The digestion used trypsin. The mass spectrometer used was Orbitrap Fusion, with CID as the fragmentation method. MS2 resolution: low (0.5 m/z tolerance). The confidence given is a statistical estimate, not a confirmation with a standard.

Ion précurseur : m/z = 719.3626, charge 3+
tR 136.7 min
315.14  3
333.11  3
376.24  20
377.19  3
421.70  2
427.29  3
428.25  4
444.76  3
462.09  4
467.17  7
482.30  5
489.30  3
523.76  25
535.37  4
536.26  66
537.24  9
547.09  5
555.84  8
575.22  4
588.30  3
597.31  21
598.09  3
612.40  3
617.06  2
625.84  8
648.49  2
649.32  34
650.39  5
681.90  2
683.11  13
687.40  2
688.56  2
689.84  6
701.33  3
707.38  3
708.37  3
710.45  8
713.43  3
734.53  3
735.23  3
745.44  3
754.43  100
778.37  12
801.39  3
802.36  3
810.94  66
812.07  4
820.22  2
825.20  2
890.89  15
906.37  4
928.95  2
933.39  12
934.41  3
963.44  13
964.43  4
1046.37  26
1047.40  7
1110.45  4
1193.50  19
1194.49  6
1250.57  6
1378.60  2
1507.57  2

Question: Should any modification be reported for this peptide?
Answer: Yes; a TMT 6/10/11-plex tag on the N-terminus, carbamidomethylation on C5, carbamidomethylation on C13 and a TMT 6/10/11-plex tag on K14.

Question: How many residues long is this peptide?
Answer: Residues: 14.

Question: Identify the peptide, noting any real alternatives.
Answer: (tmt)-DADEC(cam)LLFGQEIC(cam)K(tmt) [near certain, 99%]

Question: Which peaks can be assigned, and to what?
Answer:
376.24	y1 +K(tmt)
536.26	y2 +C(cam)
649.32	y3 +I
778.37	y4 +E
963.44	y6 +GQ
482.30	y6^2+
1110.45	y7 +F
555.84	y7^2+
612.40	y8^2+ +L
820.22	b5
933.39	b6 +L
1046.37	b7 +L
523.76	b7^2+
1193.50	b8 +F
597.31	b8^2+
1250.57	b9 +G
625.84	b9^2+
1378.60	b10 +Q
689.84	b10^2+
1507.57	b11 +E
754.43	b11^2+
810.94	b12^2+ +I
890.89	b13^2+ +C(cam)
588.30	b8-H2O^2+
377.19	y1 iso1
537.24	y2 iso1
650.39	y3 iso1
934.41	b6 iso1
964.43	y6 iso1
1047.40	b7 iso1
1194.49	b8 iso1

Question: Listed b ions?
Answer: b5, b6, b7, b8, b9, b10, b11, b12 and b13.

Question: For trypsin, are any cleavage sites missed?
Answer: Missed sites: 0.

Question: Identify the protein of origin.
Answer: Latent-transforming growth factor beta-binding protein 1 (LTBP1, Q14766), residues 1424 to 1437.